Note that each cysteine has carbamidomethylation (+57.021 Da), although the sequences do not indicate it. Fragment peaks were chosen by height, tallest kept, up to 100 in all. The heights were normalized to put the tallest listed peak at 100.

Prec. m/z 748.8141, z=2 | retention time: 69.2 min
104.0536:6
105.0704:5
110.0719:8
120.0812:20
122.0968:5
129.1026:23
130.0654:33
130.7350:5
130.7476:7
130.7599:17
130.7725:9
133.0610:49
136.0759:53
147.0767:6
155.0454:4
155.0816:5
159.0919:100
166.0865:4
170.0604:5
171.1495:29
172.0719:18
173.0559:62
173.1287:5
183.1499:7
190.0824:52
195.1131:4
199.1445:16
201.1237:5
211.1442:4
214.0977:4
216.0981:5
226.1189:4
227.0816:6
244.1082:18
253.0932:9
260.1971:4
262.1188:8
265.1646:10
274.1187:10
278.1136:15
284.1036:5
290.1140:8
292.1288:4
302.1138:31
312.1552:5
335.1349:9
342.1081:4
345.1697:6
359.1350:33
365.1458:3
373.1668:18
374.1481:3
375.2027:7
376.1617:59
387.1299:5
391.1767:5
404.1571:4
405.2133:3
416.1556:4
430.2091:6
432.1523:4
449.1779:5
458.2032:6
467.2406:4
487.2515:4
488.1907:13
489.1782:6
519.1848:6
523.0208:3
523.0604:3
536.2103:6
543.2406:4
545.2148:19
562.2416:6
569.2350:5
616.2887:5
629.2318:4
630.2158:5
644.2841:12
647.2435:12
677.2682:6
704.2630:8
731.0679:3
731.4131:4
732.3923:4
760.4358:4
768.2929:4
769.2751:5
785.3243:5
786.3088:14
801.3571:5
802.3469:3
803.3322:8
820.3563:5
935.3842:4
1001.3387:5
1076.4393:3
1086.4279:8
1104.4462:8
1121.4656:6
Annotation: W immonium (159.0919), y2-NH3 (173.0559), y3 (376.1617), Y immonium (136.0759), y2 (190.0824), y1 (133.0610), y3-NH3 (359.1350), int. DW (302.1138), y4-NH3 (545.2148), int. WW (373.1668), int. WG (244.1082), b2 (172.0719), int. NY (278.1136), int. DWW (488.1907), b6-NH3 (647.2435), int. DW-CO (274.1187), b3 (335.1349), b10-NH3 (1104.4462), b8-NH3 (803.3322), b7-NH3 (704.2630), b5 (536.2103), b5-NH3 (519.1848), y5 (677.2682), y4 (562.2416), int. WW-CO (345.1697), int. GVDW (458.2032), b10 (1121.4656), int. SQ (216.0981), b4 (449.1779), b8 (820.3563), b2-NH3 (155.0454), b4-NH3 (432.1523), b9 (935.3842), int. YNS (365.1458), b8-H2O (802.3469)
Match: GNYNSQGVDWWGN (prob. 99%)
Elemental formula: C66H85N19O22
Monoisotopic mass: 1495.6117 Da
Precursor mass error: +1.3 ppm
Share of listed intensity explained: 60%
Bond coverage: 9 of 12
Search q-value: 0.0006
Neutral mass: 1495.614 Da
Stretches of unproven order: G1-N2, Q6-V8

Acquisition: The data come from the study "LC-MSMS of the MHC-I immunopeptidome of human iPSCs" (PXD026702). Source organism: Homo sapiens. Experimental condition: strain: Fibro-iPSC; material: cells; treatment: untreated; extract: MHC class I immunoprecipitation (W6/32). Sample preparation did not include digestion with a protease. The mass spectrometer was Q Exactive HF.